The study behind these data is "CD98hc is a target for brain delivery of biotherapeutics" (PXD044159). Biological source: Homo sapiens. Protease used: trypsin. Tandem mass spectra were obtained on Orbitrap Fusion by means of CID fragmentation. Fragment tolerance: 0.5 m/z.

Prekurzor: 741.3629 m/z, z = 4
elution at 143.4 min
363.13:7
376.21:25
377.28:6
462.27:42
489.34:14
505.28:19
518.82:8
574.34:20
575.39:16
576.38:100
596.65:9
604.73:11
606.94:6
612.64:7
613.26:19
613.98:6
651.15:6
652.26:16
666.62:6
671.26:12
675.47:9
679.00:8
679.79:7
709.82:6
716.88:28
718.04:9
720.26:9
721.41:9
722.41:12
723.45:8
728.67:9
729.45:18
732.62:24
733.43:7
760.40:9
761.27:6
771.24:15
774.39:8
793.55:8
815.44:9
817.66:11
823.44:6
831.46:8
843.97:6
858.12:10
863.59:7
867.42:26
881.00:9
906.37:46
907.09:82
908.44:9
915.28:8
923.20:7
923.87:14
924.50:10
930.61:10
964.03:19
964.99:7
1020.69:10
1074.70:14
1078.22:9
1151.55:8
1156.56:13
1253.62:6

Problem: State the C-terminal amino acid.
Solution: It is lysine (K).

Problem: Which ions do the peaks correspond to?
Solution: 376.21: y_1 +K(+229.16), 505.28: y_2 +E, 652.26: y_3 +F, 815.44: y_4 +Y, 793.55: y_10++, 858.12: y_11++ +E, 906.37: y_12++ +P, 604.73: y_12+++, 964.03: y_13++ +D, 1020.69: y_14++ +L, 1078.22: y_15++ +D, 671.26: b_3 +(+229.16)-DYY, 462.27: b_5++ +HD, 518.82: b_6++ +L, 1151.55: b_7 +D, 576.38: b_7++, 867.42: b_12++, 1074.70: b_15++ +DWL, 716.88: b_15+++, 771.24: b_16+++ +Y, 377.28: y_1 13C

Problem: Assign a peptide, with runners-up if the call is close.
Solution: (+229.16)-DYYHDLDPEEARDWLYFEK(+229.16) (confidence 99%)

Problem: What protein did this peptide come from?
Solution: Heat shock 70 kDa protein 12B (HSPA12B, Q96MM6), residues 124 to 142.

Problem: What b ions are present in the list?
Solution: b3, b5, b6, b7, b12, b15 and b16.

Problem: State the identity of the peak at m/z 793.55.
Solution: m/z 793.55: y_10++, the last 10 residues (EARDWLYFEK), charge 2+.